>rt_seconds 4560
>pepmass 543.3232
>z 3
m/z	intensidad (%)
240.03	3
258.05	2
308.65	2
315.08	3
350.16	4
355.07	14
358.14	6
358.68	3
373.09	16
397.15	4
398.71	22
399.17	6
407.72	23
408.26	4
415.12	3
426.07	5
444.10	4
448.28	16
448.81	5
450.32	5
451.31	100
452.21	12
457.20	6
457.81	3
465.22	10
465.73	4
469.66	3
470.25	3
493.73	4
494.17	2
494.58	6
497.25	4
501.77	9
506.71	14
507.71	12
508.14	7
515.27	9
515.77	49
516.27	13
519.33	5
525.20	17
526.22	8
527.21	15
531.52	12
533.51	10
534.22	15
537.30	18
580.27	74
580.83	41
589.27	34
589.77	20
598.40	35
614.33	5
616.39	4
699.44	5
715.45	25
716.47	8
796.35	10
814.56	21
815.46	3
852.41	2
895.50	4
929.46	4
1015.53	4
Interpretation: [TMTpro]-VDPVVDTFK[TMTpro] (confidence 99%)
Modifications: a TMTpro tag on the N-terminus and a TMTpro tag on K9 | Explained intensity: 59% | Bond coverage: 6 of 8 | Source protein: Putative ABC transporter, periplasmic iron-siderophore binding protein (KY5_7488c, A0A291QLW3) | Residues: 246-254
Explained peaks:
  398.71 y4-18^2 or b5-18^2
  407.72 y4^2 or b5^2
  448.28 y5-18^2
  451.31 y1
  452.21 y1+i
  465.22 b6^2
  506.71 y6^2 or b7-18^2
  515.77 b7^2
  519.33 b2
  537.30 prec-18^3
  580.27 b8-18^2 or y2-18
  589.27 b8^2
  598.40 y2
  616.39 b3
  699.44 y3
  715.45 b4
  716.47 b4+i
  814.56 b5 or y4
  895.50 y5-18
  929.46 b6

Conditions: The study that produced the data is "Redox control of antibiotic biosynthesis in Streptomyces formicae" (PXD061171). The sample was obtained from Streptomyces formicae. Conditions of this sample: material: whole-cell biomass; medium: SFM agar; time: 5 days growth. Proteolysis: trypsin. Fragmentation was carried out by CID, with Orbitrap Eclipse as the instrument. Low-resolution MS/MS; allow 0.5 m/z on fragment masses.